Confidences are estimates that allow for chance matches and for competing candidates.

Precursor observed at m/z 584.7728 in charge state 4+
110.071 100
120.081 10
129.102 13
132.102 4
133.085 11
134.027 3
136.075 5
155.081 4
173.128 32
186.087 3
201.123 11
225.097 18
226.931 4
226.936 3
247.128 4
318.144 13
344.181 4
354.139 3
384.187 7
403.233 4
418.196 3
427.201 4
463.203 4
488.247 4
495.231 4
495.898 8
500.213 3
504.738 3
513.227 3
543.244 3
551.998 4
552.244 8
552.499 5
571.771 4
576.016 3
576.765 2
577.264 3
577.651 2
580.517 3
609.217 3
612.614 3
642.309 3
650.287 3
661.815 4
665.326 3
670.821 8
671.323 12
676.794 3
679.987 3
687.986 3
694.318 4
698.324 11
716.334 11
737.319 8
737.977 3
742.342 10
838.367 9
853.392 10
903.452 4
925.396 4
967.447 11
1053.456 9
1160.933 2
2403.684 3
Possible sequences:
* HSGFSVTHPGYLGASTSHEHDL (confidence 99%)
PTMs: none; Molecular formula: C102H146N30O34; Theoretical neutral mass: 2335.0618 Da; Explained intensity: 72%; Bonds covered: 13 of 21; Source protein: Kallikrein-12 (KLK12, Q9UKR0); Protein positions: 88-109; Organism: Homo sapiens; Measured neutral mass: 2335.062 Da
Matched peaks: y(1) (132.102); y(2) (247.128); y(3) (384.187); y(4) (513.227); y(5) (650.287); y(6) (737.319); y(7) (838.367); y(8) (925.396); y(8)^2 (463.203); y(10) (1053.456); y(14)^2 (742.342); y(14)^3 (495.231); b(2) (225.097); b(7) (716.334); b(8) (853.392); b(8)^2 (427.201); b(12)^2 (642.309); b(13)^2 (670.821); b(7)-H2O (698.324); b(8)-H2O^2 (418.196); b(11)-H2O^2 (576.765); b(13)-H2O^2 (661.815); precursor-NH3^4 (580.517); internal-PG (155.081); internal-VT-CO (173.128); internal-VT (201.123); internal-PGY (318.144); internal-SHE (354.139); internal-PGYLG (488.247); imm(H) (110.071); imm(F) (120.081); imm(Y) (136.075); b(11)-H2O^2 M+1 (577.264); b(13)^2 M+1 (671.323)

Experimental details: The material is from Homo sapiens. Dissociation method: HCD.